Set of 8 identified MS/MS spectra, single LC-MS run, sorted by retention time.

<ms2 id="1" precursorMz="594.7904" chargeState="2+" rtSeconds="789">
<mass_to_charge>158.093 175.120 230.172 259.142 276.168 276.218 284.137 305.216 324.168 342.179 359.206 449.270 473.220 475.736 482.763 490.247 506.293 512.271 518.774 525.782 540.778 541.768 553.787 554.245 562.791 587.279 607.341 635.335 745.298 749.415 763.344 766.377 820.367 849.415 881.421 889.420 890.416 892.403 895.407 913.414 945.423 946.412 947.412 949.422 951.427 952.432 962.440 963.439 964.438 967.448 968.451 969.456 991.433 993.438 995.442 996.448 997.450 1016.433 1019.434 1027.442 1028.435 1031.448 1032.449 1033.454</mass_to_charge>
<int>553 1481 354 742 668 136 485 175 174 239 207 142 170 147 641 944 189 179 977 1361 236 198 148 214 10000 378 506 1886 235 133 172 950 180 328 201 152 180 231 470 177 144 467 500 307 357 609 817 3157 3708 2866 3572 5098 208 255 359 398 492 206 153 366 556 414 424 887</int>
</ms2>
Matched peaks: 175.120 (y1+), 276.168 (y2+), 554.245 (y4+), 449.270 (b2+), 506.293 (b3+), 635.335 (b4+), 766.377 (b5+), 913.414 (b6+), 158.093 (y1-NH3+), 259.142 (y2-NH3+), 359.206 (y3-CH4SO+), 490.247 (y4-CH4SO+), 763.344 (y7-CH4SO+), 849.415 (b6-CH4SO+), 895.407 (b6-H2O+), 996.448 (b7-H2O+), 607.341 (a4+), 562.791 (parent-CH4SO++), 305.216 (whole tag), 997.450 (b7-H2O+ isotope)
Putative IDs:
1. [+304.2071]-GSGEMM[+15.9949]TR (probable, 85%)
Elemental formula: C40[13C]7H82N12[15N]2O17S2
Theoretical neutral mass: 1187.5599 Da
Matched intensity: 39%
Bonds covered: 6 of 7
Residues the ladder does not order: G1-S2

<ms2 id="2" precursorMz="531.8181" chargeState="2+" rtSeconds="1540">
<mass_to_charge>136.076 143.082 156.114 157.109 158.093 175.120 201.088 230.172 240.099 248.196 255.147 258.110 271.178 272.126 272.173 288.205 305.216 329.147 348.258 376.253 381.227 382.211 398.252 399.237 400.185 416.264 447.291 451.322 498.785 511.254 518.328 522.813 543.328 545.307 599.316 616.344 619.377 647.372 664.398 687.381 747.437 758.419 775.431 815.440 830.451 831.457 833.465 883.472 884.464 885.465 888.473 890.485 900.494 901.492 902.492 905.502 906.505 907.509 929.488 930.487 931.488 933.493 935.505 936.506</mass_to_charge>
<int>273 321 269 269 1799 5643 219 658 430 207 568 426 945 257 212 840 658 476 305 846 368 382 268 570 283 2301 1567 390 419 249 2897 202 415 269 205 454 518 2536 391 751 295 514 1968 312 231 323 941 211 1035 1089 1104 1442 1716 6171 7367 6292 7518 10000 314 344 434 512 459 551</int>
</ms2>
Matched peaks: 175.120 (y1+), 288.205 (y2+), 416.264 (y3+), 545.307 (y4+), 616.344 (y5+), 687.381 (y6+), 376.253 (b1+), 447.291 (b2+), 518.328 (b3+), 647.372 (b4+), 775.431 (b5+), 157.109 (y1-H2O+), 158.093 (y1-NH3+), 271.178 (y2-NH3+), 398.252 (y3-H2O+), 399.237 (y3-NH3+), 599.316 (y5-NH3+), 348.258 (a1+), 619.377 (a4+), 747.437 (a5+), 522.813 (parent-H2O++), 272.126 (internal AAE), 329.147 (internal AEQ), 400.185 (internal AAEQ), 305.216 (whole tag)
Putative IDs:
1. [+304.2071]-AAAEQLR (confident, 99%)
Elemental formula: C39[13C]7H80N12[15N]2O14
Theoretical neutral mass: 1061.6154 Da
Matched intensity: 33%
Bonds covered: 6 of 6
Source protein: Galactosylgalactosylxylosylprotein 3-beta-glucuronosyltransferase 3 (B3gat3, P58158)
Location: 39-45
Residues the ladder does not order: none

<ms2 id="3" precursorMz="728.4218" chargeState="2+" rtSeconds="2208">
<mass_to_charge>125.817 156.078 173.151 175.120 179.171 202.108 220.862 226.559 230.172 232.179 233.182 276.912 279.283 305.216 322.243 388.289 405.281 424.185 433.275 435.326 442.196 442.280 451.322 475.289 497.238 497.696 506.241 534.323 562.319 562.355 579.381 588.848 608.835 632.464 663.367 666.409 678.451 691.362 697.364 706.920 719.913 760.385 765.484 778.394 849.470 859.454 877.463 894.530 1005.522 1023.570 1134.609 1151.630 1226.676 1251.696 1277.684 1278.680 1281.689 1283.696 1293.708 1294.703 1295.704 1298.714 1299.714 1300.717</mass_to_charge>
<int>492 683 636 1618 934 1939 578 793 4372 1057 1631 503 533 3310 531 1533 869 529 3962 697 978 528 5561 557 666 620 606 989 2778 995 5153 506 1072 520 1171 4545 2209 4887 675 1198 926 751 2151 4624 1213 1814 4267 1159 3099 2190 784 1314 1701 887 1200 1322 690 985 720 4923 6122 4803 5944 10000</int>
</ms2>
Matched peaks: 451.322 (y1+), 579.381 (y2+), 678.451 (y3+), 765.484 (y4+), 894.530 (y5+), 1023.570 (y6+), 433.275 (b1+), 562.319 (b2+), 691.362 (b3+), 778.394 (b4+), 877.463 (b5+), 1005.522 (b6+), 562.355 (y2-NH3+), 760.385 (b4-H2O+), 859.454 (b5-H2O+), 405.281 (a1+), 534.323 (a2+), 663.367 (a3+), 849.470 (a5+), 719.913 (parent-NH3++), 305.216 (whole tag)
Putative IDs:
1. [+304.2071]-QEESVQK[+304.2071] (confident, 99%)
Elemental formula: C50[13C]14H108N12[15N]4O21
Theoretical neutral mass: 1454.8226 Da
Matched intensity: 43%
Bonds covered: 6 of 6
Source protein: ATPase family AAA domain-containing protein 3A (Atad3a, Q925I1)
Location: 158-164
Residues the ladder does not order: none

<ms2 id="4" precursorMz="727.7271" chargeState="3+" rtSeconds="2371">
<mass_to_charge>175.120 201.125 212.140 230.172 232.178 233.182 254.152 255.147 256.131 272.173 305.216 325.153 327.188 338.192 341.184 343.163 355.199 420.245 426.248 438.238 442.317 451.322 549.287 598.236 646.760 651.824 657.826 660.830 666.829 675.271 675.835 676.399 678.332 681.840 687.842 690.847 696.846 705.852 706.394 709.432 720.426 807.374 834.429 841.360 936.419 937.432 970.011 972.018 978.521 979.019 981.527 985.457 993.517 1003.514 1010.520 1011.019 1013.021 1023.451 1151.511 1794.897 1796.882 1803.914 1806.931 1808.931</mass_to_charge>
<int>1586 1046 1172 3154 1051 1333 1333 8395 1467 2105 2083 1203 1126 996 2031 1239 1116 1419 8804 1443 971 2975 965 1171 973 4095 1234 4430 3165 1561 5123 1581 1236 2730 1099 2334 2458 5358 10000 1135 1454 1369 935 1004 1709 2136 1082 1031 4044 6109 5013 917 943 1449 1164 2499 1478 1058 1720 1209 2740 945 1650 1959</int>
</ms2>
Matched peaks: 451.322 (y1+), 442.317 (y2++), 420.245 (b1+), 549.287 (b2+), 678.332 (b3+), 807.374 (b4+), 936.419 (b5+), 1023.451 (b6+), 1151.511 (b7+), 706.394 (parent-CH4SO+++), 305.216 (whole tag)
Putative IDs:
1. [+304.2071]-DEEEESQM[+15.9949]K[+304.2071]K[+304.2071] (probable, 90%)
Elemental formula: C73[13C]21H156N16[15N]6O33S
Theoretical neutral mass: 2180.1452 Da
Matched intensity: 18%
Bonds covered: 9 of 9
Source protein: Drebrin (Dbn1, Q9QXS6)
Location: 262-271
Residues the ladder does not order: none

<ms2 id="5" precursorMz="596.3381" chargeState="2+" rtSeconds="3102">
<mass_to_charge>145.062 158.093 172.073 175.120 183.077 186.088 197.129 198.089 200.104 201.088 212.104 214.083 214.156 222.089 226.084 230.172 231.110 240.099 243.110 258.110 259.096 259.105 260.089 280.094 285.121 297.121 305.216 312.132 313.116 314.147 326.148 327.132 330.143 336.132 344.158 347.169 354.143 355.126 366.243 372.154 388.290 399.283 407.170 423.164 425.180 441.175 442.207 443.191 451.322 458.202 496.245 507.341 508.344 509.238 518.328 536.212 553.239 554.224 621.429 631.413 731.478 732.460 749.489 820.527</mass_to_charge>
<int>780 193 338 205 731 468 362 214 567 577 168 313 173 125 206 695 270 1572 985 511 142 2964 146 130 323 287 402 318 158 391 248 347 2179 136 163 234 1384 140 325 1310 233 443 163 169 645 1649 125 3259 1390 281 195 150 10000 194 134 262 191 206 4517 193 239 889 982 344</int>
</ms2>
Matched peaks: 451.322 (y1+), 508.344 (y2+), 621.429 (y3+), 749.489 (y4+), 820.527 (y5+), 201.088 (b2+), 258.110 (b3+), 372.154 (b4+), 443.191 (b5+), 731.478 (y4-H2O+), 732.460 (y4-NH3+), 183.077 (b2-H2O+), 240.099 (b3-H2O+), 354.143 (b4-H2O+), 355.126 (b4-NH3+), 425.180 (b5-H2O+), 553.239 (b6-H2O+), 554.224 (b6-NH3+), 344.158 (a4+), 145.062 (internal SG), 158.093 (internal NA-CO), 172.073 (internal GN), 186.088 (internal NA), 200.104 (internal AQ), 243.110 (internal GNA), 259.105 (internal SGN), 314.147 (internal NAQ), 330.143 (internal SGNA), 305.216 (whole tag)
Putative IDs:
1. [+42.0106]-ASGNAQIGK[+304.2071] (confident, 99%)
Elemental formula: C44[13C]7H87N13[15N]2O17
Theoretical neutral mass: 1190.6580 Da
Matched intensity: 80%
Bonds covered: 7 of 8
Source protein: Peroxiredoxin-2 (Prdx2, Q61171)
Location: 2-10
Residues the ladder does not order: A1-S2

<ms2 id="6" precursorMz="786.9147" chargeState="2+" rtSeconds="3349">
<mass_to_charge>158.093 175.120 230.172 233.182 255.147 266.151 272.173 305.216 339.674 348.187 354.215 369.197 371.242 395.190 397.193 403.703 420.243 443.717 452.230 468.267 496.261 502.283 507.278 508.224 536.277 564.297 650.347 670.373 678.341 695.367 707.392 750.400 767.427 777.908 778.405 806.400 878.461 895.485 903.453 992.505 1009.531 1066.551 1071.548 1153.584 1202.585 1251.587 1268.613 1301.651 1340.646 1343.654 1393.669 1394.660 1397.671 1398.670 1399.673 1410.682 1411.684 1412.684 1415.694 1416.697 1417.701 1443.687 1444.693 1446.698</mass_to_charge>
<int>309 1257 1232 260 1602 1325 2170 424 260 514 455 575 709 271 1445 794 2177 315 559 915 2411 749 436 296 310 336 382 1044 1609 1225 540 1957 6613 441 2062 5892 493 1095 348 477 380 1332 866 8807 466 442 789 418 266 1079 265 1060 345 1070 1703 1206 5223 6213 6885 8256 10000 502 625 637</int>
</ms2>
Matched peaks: 175.120 (y1+), 272.173 (y2+), 371.242 (y3+), 502.283 (y4+), 670.373 (y6+), 767.427 (y7+), 895.485 (y8+), 1009.531 (y9+), 1066.551 (y10+), 1153.584 (y11+), 420.243 (b1+), 507.278 (b2+), 564.297 (b3+), 678.341 (b4+), 806.400 (b5+), 903.453 (b6+), 1071.548 (b8+), 1202.585 (b9+), 1301.651 (b10+), 158.093 (y1-NH3+), 255.147 (y2-NH3+), 354.215 (y3-NH3+), 750.400 (y7-NH3+), 878.461 (y8-NH3+), 992.505 (y9-NH3+), 650.347 (a4+), 777.908 (parent-H2O++), 778.405 (parent-NH3++), 266.151 (internal PPA), 397.193 (internal PPAM), 496.261 (internal PPAMV), 305.216 (whole tag)
Putative IDs:
1. [+304.2071]-DSGNQPPAMVPR (confident, 99%)
Elemental formula: C60[13C]7H110N18[15N]2O21S
Theoretical neutral mass: 1571.8051 Da
Matched intensity: 48%
Bonds covered: 10 of 11
Source protein: Glutathione S-transferase kappa 1 (Gstk1, Q9DCM2)
Location: 50-61
Residues the ladder does not order: P7-A8

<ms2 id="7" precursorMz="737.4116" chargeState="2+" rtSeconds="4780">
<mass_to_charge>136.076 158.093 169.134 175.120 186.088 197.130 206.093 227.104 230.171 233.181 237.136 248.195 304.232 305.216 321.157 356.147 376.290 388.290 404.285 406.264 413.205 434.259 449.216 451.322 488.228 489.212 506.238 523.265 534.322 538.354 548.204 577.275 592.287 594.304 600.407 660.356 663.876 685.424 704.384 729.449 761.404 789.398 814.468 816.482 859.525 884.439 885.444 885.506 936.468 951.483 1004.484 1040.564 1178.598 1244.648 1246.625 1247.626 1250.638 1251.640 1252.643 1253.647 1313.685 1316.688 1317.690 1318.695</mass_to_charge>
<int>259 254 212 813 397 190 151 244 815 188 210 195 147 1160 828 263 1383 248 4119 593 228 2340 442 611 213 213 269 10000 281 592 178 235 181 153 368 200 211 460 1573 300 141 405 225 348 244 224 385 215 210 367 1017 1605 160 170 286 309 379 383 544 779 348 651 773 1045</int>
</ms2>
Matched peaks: 451.322 (y1+), 538.354 (y2+), 685.424 (y3+), 814.468 (y4+), 1040.564 (y6+), 434.259 (b1+), 660.356 (b3+), 789.398 (b4+), 936.468 (b5+), 406.264 (a1+), 761.404 (a4+), 305.216 (whole tag)
Putative IDs:
1. [+304.2071]-EPEEFSK[+304.2071] (confident, 98%)
Elemental formula: C54[13C]14H106N10[15N]4O21
Theoretical neutral mass: 1472.8008 Da
Matched intensity: 20%
Bonds covered: 5 of 6
Source protein: FSD1-like protein (Fsd1l, Q8BYN5)
Location: 109-115
Residues the ladder does not order: P2-E3

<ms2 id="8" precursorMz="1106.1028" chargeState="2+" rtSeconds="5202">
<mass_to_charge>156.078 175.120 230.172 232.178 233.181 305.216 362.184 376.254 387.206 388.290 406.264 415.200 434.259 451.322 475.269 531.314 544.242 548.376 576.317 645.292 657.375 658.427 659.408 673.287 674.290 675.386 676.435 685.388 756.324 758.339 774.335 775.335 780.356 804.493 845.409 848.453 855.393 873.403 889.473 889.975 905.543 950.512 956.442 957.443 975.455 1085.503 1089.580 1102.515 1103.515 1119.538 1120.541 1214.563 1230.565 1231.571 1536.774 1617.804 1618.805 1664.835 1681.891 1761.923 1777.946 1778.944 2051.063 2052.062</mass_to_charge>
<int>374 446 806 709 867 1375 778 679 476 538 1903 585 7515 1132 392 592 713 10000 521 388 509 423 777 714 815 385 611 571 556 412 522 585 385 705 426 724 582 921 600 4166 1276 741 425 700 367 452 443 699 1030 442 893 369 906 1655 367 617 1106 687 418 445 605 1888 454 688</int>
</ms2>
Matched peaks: 451.322 (y1+), 548.376 (y2+), 676.435 (y3+), 804.493 (y4+), 905.543 (y5+), 1777.946 (y13+), 889.473 (y13++), 434.259 (b1+), 531.314 (b2+), 685.388 (b4+), 848.453 (b5+), 658.427 (y3-H2O+), 659.408 (y3-NH3+), 406.264 (a1+), 415.200 (internal PPGY), 544.242 (internal PPGYE), 673.287 (internal PPGYEE), 305.216 (whole tag)
Putative IDs:
1. [+304.2071]-EPPGYEETVTQQPK[+304.2071] (confident, 99%)
Elemental formula: C86[13C]14H157N19[15N]4O32
Theoretical neutral mass: 2210.1716 Da
Matched intensity: 48%
Bonds covered: 9 of 13
Source protein: Myocardin-related transcription factor A (Mrtfa, Q8K4J6)
Location: 757-770
Residues the ladder does not order: P3-G4, E6-V9

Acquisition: The sample originates from Mus musculus. The sample: run type: fraction series; material: hippocampus; fraction: 27. The peptides come from proteins digested with trypsin. Acquisition details: instrument Orbitrap Exploris 480, fragmentation HCD.